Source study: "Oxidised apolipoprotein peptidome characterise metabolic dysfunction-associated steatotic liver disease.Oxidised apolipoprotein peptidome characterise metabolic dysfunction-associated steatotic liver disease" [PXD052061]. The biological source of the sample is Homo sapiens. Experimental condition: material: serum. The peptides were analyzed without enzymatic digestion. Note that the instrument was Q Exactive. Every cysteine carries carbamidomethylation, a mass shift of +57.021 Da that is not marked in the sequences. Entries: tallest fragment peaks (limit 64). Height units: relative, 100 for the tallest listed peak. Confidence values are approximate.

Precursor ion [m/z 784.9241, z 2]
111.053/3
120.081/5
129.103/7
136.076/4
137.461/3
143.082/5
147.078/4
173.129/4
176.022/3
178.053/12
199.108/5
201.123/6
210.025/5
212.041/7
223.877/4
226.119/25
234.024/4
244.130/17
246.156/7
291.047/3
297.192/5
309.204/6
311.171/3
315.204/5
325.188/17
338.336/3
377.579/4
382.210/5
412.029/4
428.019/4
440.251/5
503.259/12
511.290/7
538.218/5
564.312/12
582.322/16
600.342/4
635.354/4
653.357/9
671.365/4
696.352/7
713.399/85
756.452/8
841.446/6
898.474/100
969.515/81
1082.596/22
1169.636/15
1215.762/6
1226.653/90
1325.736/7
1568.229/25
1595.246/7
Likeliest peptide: AATVGSLAGQPLQERA
Estimated confidence: secure
Calculated mass: 1567.8318 Da | Share of listed intensity explained: 74% | Bonds covered: 11 of 15 | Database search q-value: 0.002 | Species: Homo sapiens | Precursor neutral mass: 1567.834 Da | Order not shown by the fragments: P11-L12, Q13-E14, R15-A16
Peak annotations:
111.053/3 none
120.081/5 none
129.103/7 none
136.076/4 none
137.461/3 none
143.082/5 b2
147.078/4 none
173.129/4 internal TV-28
176.022/3 none
178.053/12 none
199.108/5 none
201.123/6 internal TV
210.025/5 none
212.041/7 none
223.877/4 none
226.119/25 b3-18
234.024/4 none
244.130/17 b3
246.156/7 y2
291.047/3 none
297.192/5 none
309.204/6 none
311.171/3 none
315.204/5 none
325.188/17 b4-18
338.336/3 none
377.579/4 none
382.210/5 b5-18
412.029/4 none
428.019/4 none
440.251/5 none
503.259/12 y4
511.290/7 none
538.218/5 none
564.312/12 none
582.322/16 b7-18
600.342/4 b7
635.354/4 none
653.357/9 b8-18
671.365/4 b8
696.352/7 none
713.399/85 y6
756.452/8 none
841.446/6 y7
898.474/100 y8
969.515/81 y9
1082.596/22 y10
1169.636/15 y11
1215.762/6 none
1226.653/90 y12
1325.736/7 y13
1568.229/25 none
1595.246/7 none